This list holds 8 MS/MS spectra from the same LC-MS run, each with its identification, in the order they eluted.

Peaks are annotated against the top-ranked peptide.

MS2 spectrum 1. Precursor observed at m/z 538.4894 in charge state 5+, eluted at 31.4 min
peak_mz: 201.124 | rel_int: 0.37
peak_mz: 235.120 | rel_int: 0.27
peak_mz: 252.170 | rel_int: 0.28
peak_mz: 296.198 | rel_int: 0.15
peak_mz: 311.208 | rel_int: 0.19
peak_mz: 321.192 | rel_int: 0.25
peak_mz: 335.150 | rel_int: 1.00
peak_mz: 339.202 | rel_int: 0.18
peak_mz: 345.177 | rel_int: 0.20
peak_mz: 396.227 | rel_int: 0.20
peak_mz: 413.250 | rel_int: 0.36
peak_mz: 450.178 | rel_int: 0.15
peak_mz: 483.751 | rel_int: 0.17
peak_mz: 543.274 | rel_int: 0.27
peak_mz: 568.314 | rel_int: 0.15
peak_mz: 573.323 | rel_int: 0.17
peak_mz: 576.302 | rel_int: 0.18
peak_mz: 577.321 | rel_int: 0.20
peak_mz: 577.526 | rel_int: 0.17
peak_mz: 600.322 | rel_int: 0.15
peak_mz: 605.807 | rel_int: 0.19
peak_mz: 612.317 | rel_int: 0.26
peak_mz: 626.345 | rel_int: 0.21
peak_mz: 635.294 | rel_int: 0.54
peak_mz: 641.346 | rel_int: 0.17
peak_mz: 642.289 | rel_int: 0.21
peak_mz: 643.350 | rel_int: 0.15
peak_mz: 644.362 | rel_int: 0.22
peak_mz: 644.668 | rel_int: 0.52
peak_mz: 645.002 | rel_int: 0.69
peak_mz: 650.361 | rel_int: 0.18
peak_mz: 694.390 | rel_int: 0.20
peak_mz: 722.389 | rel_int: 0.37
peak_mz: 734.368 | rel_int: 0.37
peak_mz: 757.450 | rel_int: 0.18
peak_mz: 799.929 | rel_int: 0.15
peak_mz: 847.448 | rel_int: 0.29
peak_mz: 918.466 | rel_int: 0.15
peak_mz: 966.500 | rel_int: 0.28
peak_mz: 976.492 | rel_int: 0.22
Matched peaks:
335.150 y2
645.002 y16(3+) iso1
635.294 y5
644.668 y16(3+)
722.389 int. PPHRPH
201.124 b2
734.368 y6
847.448 y7
966.500 y16(2+)
235.120 int. PH
612.317 y15(3+)
976.492 y8
345.177 int. TKD
605.807 y10(2+)
757.450 b7
450.178 y3
296.198 b3-18
Likeliest peptide: ISLVTKDPPHRPHPHELVGKDC[+57.0215]R
Est. probability: 0.90
Alternatives: none in contention
Share of listed intensity explained: 57%; From protein: Transcription factor p65 (RELA, Q04206); Protein's organism: Homo sapiens; Observed mass: 2687.411 Da; Stretches of unproven order: I1-S2, L3-D7, P9-H13, P14-H15, G19-K20, C22-R23

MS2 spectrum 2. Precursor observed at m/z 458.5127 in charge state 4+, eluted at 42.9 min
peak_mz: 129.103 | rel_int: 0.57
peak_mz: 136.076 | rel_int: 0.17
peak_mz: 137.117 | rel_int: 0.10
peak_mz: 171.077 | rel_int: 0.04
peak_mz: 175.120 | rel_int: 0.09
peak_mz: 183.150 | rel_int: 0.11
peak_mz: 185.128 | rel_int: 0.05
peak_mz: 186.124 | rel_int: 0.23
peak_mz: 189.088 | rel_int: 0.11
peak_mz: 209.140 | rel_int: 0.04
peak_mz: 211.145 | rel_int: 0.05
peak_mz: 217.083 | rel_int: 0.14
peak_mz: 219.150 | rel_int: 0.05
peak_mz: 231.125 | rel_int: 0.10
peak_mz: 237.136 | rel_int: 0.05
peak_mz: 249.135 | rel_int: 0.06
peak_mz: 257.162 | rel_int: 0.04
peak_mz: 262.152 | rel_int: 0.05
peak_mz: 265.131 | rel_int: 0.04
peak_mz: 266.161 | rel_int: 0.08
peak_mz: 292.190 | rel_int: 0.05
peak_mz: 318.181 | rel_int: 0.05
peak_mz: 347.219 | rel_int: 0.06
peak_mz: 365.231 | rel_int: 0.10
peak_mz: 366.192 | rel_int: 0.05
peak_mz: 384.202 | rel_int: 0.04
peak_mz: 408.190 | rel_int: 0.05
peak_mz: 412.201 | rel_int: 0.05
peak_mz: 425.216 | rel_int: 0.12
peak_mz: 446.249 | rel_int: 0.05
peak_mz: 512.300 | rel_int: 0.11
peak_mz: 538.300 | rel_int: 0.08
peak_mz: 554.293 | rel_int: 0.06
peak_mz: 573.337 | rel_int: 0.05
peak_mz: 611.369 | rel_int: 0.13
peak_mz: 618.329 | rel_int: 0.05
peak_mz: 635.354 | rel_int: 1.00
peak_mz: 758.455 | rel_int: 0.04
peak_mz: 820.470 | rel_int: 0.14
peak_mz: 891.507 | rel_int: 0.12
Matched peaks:
635.354 y5
186.124 int. GK
136.076 imm. Y
217.083 int. SE
820.470 y7
611.369 b5
891.507 y8
425.216 y3
189.088 int. SE-28
183.150 int. PI-28
512.300 b4
365.231 b3
175.120 y1
266.161 b2
538.300 y4
554.293 y10(2+)
347.219 b3-18
249.135 b2-17
237.136 int. HV
618.329 y5-17
262.152 y2
318.181 y5(2+)
408.190 y3-17
211.145 int. PI
257.162 int. AGK
384.202 int. HVF
209.140 int. HV-28
Likeliest peptide: KHVFVLSEAGKPIYSR
Est. probability: 0.99
Alternatives: none in contention
Share of listed intensity explained: 73%; From protein: Vacuolar fusion protein MON1 homolog B (MON1B, Q7L1V2); Protein's organism: Homo sapiens; Observed mass: 1830.022 Da; Stretches of unproven order: K1-H2, S7-E8, G10-K11

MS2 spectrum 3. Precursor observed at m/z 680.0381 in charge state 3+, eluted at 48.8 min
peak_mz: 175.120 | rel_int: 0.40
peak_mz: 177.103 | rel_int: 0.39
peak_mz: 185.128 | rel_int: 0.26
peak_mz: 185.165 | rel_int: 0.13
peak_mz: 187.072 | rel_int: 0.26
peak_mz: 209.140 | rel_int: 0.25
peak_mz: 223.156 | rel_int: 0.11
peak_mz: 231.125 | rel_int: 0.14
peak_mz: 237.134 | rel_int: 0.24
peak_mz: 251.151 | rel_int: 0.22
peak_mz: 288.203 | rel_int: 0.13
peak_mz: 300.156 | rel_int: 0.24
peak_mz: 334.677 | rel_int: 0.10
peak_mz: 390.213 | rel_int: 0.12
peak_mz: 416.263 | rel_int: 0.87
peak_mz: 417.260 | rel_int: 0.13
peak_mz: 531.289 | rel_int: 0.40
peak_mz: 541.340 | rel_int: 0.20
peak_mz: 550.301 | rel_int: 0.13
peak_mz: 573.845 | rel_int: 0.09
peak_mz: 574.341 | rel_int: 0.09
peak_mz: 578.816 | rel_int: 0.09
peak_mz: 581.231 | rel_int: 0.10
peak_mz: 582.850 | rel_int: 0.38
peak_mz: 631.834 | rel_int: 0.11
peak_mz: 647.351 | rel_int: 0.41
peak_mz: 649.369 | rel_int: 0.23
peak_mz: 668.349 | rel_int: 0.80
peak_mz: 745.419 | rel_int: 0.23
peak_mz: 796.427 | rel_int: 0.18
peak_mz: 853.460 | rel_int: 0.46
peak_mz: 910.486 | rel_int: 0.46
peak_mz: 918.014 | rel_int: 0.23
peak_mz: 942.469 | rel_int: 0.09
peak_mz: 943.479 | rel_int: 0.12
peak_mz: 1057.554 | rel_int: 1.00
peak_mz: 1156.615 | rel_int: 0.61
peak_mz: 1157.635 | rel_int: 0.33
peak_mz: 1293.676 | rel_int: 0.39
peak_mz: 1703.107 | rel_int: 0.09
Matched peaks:
1057.554 y9
416.263 y4
668.349 y6
1156.615 y10
853.460 y15(2+)
910.486 y8
647.351 y11(2+)
175.120 y1
531.289 y5
177.103 a2
1293.676 y11
187.072 int. GE
185.128 int. AL
209.140 int. HV-28
237.134 int. HV
300.156 int. GEL
745.419 b7
251.151 int. IH
288.203 y2
390.213 b4
223.156 int. IH-28
334.677 y6(2+)
578.816 y10(2+)
Likeliest peptide: GFKGELIHVFNKHDGALR
Est. probability: 0.99
Alternatives: none in contention
Share of listed intensity explained: 75%; From protein: Cytosolic 5'-nucleotidase 3A (NT5C3A, Q9H0P0); Protein's organism: Homo sapiens; Observed mass: 2037.092 Da; Stretches of unproven order: G1-K3, E5-I7, N11-K12, G15-A16

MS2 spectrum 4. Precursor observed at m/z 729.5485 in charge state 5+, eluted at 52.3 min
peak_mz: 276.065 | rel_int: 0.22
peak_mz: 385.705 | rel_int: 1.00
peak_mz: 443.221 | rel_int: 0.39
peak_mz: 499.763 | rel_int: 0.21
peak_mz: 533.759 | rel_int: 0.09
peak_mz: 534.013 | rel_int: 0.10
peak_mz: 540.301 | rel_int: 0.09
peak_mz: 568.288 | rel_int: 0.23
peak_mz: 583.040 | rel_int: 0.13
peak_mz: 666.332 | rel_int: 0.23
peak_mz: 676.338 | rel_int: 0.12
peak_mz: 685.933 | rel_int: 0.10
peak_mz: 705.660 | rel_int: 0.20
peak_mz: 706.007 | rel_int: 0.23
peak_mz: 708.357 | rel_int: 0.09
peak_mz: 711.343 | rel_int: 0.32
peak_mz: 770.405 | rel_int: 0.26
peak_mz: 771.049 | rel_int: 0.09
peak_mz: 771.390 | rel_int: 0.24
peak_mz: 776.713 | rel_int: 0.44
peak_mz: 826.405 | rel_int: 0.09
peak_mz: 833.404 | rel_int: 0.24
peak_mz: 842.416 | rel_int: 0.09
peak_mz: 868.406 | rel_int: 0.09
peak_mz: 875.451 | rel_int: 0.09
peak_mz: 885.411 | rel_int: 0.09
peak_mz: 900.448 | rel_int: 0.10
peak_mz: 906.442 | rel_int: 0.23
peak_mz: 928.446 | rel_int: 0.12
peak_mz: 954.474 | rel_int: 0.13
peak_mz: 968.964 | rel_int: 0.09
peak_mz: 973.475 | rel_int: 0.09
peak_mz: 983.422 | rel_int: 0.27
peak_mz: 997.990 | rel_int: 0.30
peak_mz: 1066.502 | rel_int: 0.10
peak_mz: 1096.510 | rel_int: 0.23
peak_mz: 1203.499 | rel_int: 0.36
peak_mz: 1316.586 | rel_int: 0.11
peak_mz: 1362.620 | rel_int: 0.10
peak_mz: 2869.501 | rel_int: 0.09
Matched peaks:
385.705 y7(2+)
776.713 y20(3+)
443.221 y8(2+)
1203.499 b10
711.343 y18(3+)
997.990 y17(2+)
770.405 y7
833.404 y14(2+)
568.288 b5
276.065 int. C[+57.0215]D
499.763 y9(2+)
954.474 y16(2+)
928.446 b8
1316.586 b11
900.448 a8
1066.502 y18(2+)
868.406 y8-17
708.357 int. PHLC[+57.0215]SI
Likeliest peptide: GYPHLC[+57.0215]SIC[+57.0215]DLPVHSNKEWSQHIN[+0.9840]GASHSRR
Est. probability: 0.90
Alternatives: none in contention
Share of listed intensity explained: 60%; From protein: Matrin-3 (MATR3, P43243); Protein's organism: Homo sapiens; Observed mass: 3642.706 Da; Stretches of unproven order: G1-L5, C6-I8, C9-D10, P12-V13, N16-K17, E18-H22, G25-R31

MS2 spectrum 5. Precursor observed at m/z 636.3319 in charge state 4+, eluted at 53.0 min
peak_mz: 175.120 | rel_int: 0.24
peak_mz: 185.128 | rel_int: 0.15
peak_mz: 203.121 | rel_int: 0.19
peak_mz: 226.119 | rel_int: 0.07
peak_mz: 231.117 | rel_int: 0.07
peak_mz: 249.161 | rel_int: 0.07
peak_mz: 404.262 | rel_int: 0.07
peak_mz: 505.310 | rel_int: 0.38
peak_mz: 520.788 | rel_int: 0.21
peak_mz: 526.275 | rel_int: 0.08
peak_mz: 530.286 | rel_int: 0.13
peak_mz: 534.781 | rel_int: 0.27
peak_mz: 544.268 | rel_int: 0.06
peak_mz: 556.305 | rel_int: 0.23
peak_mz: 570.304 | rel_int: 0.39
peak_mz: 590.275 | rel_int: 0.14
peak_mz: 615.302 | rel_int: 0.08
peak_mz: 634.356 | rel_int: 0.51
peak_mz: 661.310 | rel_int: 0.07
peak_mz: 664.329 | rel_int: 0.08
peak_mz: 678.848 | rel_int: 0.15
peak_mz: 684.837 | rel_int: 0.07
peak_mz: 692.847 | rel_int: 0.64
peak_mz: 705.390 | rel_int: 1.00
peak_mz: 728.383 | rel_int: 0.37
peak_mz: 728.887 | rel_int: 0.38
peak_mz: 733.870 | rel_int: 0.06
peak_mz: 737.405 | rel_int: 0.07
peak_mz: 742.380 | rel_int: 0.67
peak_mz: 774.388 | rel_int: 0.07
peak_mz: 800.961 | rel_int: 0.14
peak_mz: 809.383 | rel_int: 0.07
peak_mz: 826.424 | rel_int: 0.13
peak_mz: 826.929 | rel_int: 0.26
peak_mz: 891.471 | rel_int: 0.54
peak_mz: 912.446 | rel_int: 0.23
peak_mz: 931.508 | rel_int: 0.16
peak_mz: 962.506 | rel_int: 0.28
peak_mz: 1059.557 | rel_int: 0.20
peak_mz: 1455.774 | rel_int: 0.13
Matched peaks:
705.390 y6
742.380 b13(2+)
692.847 b12(2+)
891.471 y7
634.356 y5
570.304 b9(2+)
505.310 y4
962.506 y8
534.781 b8(2+)
175.120 y1
1059.557 y9
931.508 b7
826.424 b15(2+)
530.286 y9(2+)
664.329 b11(2+)
526.275 b8-17(2+)
404.262 y3
733.870 b13-17(2+)
Likeliest peptide: RLKEEFQHAMGGVPAWAETTKR
Est. probability: 0.99
Alternatives: none in contention
Share of listed intensity explained: 64%; From protein: U3 small nucleolar RNA-associated protein 18 homolog (UTP18, Q9Y5J1); Protein's organism: Homo sapiens; Observed mass: 2541.298 Da; Stretches of unproven order: R1-Q7, M10-G11, T20-K21

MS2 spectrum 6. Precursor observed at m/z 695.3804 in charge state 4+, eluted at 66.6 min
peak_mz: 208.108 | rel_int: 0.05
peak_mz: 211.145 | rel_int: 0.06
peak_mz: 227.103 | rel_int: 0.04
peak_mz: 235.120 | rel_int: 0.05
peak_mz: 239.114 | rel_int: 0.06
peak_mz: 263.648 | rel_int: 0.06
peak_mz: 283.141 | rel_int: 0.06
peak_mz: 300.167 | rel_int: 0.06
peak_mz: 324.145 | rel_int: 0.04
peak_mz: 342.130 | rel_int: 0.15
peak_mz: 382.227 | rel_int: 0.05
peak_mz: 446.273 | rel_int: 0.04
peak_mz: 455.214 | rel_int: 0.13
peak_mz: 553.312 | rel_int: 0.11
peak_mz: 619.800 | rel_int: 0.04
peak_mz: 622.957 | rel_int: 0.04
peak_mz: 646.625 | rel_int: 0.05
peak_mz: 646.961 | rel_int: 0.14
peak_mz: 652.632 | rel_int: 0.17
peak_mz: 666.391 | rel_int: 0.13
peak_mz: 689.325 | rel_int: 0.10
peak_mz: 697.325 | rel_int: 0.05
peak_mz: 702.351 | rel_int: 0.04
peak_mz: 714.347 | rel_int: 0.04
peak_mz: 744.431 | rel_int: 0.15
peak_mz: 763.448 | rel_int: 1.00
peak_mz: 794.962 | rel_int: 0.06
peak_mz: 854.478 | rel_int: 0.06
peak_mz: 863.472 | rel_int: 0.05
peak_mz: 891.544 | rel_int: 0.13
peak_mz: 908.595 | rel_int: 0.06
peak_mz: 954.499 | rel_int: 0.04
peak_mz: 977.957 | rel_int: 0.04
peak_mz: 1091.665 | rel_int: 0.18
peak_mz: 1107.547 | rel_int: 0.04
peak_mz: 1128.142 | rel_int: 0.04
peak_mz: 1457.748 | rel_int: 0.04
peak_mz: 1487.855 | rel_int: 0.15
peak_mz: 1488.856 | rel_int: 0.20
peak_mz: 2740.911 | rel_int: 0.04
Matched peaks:
763.448 y6
1488.856 y13 iso1
1091.665 y9
744.431 y13(2+)
1487.855 y13
342.130 int. PED
891.544 y7
455.214 int. PEDL
666.391 y5
553.312 y4
239.114 int. HT
283.141 b3-17
300.167 b3
794.962 y14(2+)
854.478 y15-18(2+)
211.145 int. PL
382.227 y6(2+)
863.472 y15(2+)
227.103 int. PE
324.145 int. WH
446.273 y7(2+)
Likeliest peptide: GKNPEDLIWHTPEGISIKPLYSKR
Est. probability: 0.90
Alternatives: none in contention
Share of listed intensity explained: 72%; From protein: Methylmalonyl-CoA mutase, mitochondrial (MMUT, P22033); Protein's organism: Homo sapiens; Observed mass: 2777.492 Da; Stretches of unproven order: G1-N3, P4-W9, P12-I15, S16-I17, Y21-R24

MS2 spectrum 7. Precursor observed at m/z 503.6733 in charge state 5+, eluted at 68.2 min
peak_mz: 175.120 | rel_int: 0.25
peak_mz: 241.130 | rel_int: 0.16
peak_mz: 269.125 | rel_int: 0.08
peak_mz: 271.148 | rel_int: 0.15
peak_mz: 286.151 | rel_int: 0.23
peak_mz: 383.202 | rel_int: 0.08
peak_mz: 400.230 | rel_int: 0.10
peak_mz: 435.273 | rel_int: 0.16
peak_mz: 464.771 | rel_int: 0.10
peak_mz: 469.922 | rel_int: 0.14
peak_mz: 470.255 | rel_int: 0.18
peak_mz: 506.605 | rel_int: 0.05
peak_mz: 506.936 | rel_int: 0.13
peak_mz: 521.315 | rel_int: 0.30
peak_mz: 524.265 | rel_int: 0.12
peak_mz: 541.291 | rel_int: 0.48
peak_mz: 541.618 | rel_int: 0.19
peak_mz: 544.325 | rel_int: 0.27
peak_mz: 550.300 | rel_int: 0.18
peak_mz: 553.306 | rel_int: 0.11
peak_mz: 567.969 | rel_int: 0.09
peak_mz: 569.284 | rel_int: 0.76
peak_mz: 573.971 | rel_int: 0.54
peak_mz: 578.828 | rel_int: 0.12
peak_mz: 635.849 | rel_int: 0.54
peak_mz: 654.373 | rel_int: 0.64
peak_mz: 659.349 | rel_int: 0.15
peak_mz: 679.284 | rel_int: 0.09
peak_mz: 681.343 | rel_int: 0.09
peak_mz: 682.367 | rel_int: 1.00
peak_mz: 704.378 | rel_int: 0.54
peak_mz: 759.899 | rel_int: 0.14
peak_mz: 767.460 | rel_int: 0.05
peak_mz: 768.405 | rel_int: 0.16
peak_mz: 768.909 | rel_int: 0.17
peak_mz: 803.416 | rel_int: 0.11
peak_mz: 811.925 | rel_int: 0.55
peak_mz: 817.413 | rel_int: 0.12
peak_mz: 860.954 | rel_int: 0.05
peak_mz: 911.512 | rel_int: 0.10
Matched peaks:
682.367 b5
569.284 b4
654.373 a5
811.925 y14(2+)
573.971 y15(3+)
635.849 y11(2+)
704.378 y12(2+)
541.291 a4
521.315 y9(2+)
544.325 y5
175.120 y1
286.151 b2
541.618 y14(3+)
470.255 y12(3+) iso1
768.909 y13(2+) iso1
768.405 y13(2+)
659.349 y6
759.899 y13-17(2+)
469.922 y12(3+)
578.828 y10(2+)
803.416 y14-17(2+)
911.512 y8-17
464.771 y8(2+)
679.284 int. PSQHND
269.125 b2-17
383.202 b3
Likeliest peptide: REPWLLPSQHNDIIRDALGQR
Est. probability: 0.99
Alternatives: none in contention
Share of listed intensity explained: 84%; From protein: Neutral alpha-glucosidase AB (GANAB, Q14697); Protein's organism: Homo sapiens; Observed mass: 2513.330 Da; Stretches of unproven order: R1-E2, I14-R15, A17-Q20

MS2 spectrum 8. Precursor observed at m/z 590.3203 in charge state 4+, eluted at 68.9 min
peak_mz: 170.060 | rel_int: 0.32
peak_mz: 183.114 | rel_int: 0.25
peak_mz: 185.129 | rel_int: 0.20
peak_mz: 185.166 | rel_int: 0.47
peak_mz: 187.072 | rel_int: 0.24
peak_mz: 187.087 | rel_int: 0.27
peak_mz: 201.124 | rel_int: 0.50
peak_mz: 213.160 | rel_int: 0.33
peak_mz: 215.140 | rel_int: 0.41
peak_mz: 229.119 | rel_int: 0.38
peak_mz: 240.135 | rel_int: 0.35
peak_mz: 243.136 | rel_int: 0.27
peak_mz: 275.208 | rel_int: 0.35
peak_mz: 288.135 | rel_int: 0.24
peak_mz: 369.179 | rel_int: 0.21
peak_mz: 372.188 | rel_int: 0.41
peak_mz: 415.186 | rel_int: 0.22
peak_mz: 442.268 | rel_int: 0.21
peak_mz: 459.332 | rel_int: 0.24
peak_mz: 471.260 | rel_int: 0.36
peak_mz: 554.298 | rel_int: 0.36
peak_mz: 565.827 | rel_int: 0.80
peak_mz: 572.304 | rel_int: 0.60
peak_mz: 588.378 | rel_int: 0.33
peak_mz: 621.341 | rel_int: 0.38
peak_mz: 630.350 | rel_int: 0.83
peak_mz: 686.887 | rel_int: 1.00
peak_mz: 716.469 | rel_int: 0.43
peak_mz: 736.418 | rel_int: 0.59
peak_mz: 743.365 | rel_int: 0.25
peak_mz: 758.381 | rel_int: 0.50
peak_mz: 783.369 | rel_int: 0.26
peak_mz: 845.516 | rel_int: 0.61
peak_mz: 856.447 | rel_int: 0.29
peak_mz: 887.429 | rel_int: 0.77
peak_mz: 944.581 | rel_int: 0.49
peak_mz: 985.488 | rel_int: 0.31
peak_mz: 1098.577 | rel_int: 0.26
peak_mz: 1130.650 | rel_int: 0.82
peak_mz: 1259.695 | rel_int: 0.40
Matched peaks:
686.887 y12(2+)
630.350 y11(2+)
1130.650 y10
565.827 y10(2+)
887.429 b7
845.516 y7
572.304 b5
736.418 y13(2+)
758.381 b6
201.124 int. VT
944.581 y8
185.166 int. VL-28
716.469 y6
215.140 int. LE-28
372.188 b3
1259.695 y11
229.119 int. EV
621.341 y11-18(2+)
554.298 b5-18
471.260 b4
275.208 y2
213.160 int. VL
588.378 y5
243.136 int. LE
183.114 int. VT-18
187.072 int. EG
288.135 int. TW
459.332 y4
415.186 int. EGEV
442.268 int. KEAL
185.129 int. AL
Likeliest peptide: NKEVTWEVLEGEVEKEALKK
Est. probability: 0.99
Alternatives: none in contention
Share of listed intensity explained: 85%; From protein: Lupus La protein (SSB, P05455); Protein's organism: Homo sapiens; Observed mass: 2357.252 Da; Stretches of unproven order: N1-E3, G11-E12, A17-L18

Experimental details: Taxonomy: Homo sapiens. The sample: material: cultured colon cancer cells; method: Q Exactive LC-MS/MS. Digestion was done with trypsin. Fragmentation used: HCD.